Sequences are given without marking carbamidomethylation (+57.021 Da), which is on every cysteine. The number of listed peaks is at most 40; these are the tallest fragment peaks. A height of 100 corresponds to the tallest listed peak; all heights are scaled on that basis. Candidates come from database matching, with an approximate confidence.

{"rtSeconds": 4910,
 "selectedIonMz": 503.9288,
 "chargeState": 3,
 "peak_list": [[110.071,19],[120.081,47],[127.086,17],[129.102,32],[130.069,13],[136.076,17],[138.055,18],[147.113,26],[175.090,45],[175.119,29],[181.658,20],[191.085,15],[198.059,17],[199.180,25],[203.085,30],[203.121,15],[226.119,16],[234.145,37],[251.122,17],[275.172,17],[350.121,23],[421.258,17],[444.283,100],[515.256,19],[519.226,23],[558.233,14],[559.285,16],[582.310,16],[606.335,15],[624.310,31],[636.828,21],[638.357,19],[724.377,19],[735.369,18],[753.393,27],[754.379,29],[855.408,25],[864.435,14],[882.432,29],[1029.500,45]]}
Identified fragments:
- y1, 175.119
- y3, 421.258
- y5, 606.335
- a2, 199.180
- immonium F, 120.081
- immonium Y, 136.076
Sequence: LISPQYSDNAVFR
Confidence in the match: 0.90
Modified residues: none; Molecular formula: C68H104N18O21; Share of listed intensity explained: 15%; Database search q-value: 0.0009; Protein match: Serine/threonine-protein kinase PknD (pknD, P9WI79); Organism: Mycobacterium tuberculosis; Observed mass: 1508.765 Da; Order not fixed by the main ion series: L1-D8, N9-A10, V11-F12
Looks chimeric with: MAM(ox)MFEDGHPLSK, 3+, precursor 503.89. Ions: y1 147.113, b2 203.085, y2 234.145, b3 350.121, y4 444.283, y6 638.357, y7 753.393, y8 882.432, y9 1029.500

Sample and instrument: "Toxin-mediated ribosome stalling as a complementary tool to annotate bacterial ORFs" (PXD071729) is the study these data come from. The sample material stems from Mycobacterium tuberculosis H37Rv. Protease: trypsin. Data acquired on Orbitrap Eclipse.